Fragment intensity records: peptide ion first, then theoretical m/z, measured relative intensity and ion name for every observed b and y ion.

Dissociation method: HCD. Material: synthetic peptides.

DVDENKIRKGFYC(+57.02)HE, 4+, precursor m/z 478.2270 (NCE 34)
-----
148.060, 859 (y1);
215.103, 519 (b2);
285.119, 180 (y2);
330.130, 20 (b3);
445.150, 50 (y3);
446.564, 10 (y10+++);
484.579, 150 (y11+++);
527.593, 120 (y12+++);
542.596, 10 (b13+++);
548.753, 60 (y8++);
565.935, 999 (y13+++);
598.958, 50 (y14+++);
605.295, 130 (y9++);
608.213, 30 (y4);
669.343, 60 (y10++);
726.364, 120 (y11++);
755.282, 10 (y5);
790.886, 20 (y12++);
848.399, 20 (y13++)
-----

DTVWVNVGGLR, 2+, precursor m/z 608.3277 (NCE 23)
-----
175.119, 30 (y1);
217.082, 130 (b2);
316.150, 200 (b3);
345.224, 60 (y3);
402.246, 210 (y4);
450.756, 220 (y8++);
500.290, 230 (y9++);
501.314, 90 (y5);
502.230, 230 (b4);
601.298, 140 (b5);
615.357, 619 (y6);
714.426, 669 (y7);
814.409, 60 (b7);
900.505, 999 (y8);
999.573, 110 (y9)
-----

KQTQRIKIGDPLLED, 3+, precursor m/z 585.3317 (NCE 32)
-----
134.045, 170 (y1);
257.161, 20 (b2);
263.087, 140 (y2);
376.171, 50 (y3);
442.277, 20 (b7++);
498.819, 30 (b8++);
527.330, 20 (b9++);
584.844, 280 (b10++);
586.308, 30 (y5);
633.370, 150 (b11++);
642.368, 40 (b5);
689.912, 999 (b12++);
746.454, 529 (b13++);
755.452, 60 (b6);
810.975, 50 (b14++);
813.446, 10 (y14++);
883.547, 20 (b7);
996.631, 30 (b8);
1168.680, 50 (b10)
-----

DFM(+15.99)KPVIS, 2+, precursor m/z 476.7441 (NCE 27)
-----
106.050, 310 (y1);
219.134, 190 (y2);
263.103, 140 (b2);
318.147, 30 (b5++);
367.681, 40 (b6++);
410.138, 120 (b3);
415.255, 100 (y4);
419.231, 40 (y7++);
424.223, 20 (b7++);
538.233, 60 (b4);
543.350, 150 (y5);
635.286, 50 (b5);
690.385, 270 (y6);
734.354, 999 (b6);
847.438, 240 (b7)
-----

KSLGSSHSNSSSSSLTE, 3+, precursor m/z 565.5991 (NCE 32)
-----
148.060, 849 (y1);
216.134, 30 (b2);
249.108, 999 (y2);
349.185, 60 (b7++);
362.192, 30 (y3);
392.701, 20 (b8++);
449.723, 40 (b9++);
493.239, 50 (b10++);
536.755, 130 (b11++);
580.271, 180 (b12++);
623.787, 160 (b13++);
667.303, 519 (b14++);
697.363, 100 (b7);
723.845, 190 (b15++);
774.368, 60 (b16++);
784.395, 50 (b8);
985.470, 40 (b10)
-----